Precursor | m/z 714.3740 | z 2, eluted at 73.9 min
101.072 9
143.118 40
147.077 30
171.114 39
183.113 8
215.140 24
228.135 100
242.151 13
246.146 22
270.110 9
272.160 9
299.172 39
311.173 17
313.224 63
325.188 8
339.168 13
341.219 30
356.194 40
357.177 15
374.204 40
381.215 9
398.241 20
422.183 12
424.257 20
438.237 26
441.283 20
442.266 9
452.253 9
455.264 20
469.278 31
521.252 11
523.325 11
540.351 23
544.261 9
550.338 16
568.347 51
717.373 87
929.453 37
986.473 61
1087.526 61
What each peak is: 422.18 y3; 521.25 y4; 717.37 y6; 929.45 y8; 986.47 y9; 1087.53 y10; 544.26 y10(2+); 171.11 b2; 228.14 b3; 341.22 b4; 442.27 b5; 424.26 b5-H2O; 143.12 a2; 313.22 a4; 215.14 int(LT); 242.15 int(AGL); 270.11 int(GPD); 272.16 int(GLT)
What it could be:
  VAGLTGPDPVVC[+57.0215]SR	very high
Modifications: carbamidomethylation on C12 | Molecular formula: C60H102N18O20S | Precursor mass error: +6.7 ppm | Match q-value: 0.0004 | Source protein: DJ-1/PfpI domain-containing protein (NEMVEDRAFT_v1g190290, A7SJ12) | Taxon: Nematostella vectensis | Measured neutral mass: 1426.733 Da | Specificity: one end was not made by the enzyme

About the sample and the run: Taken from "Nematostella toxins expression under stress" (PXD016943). Source species: Nematostella vectensis. Sample conditions: material: whole polyps (3 females pooled); strain: North Carolina population; treatment: control (20 °C, normal conditions). The proteins were cleaved with trypsin. Acquisition: HCD on Q Exactive.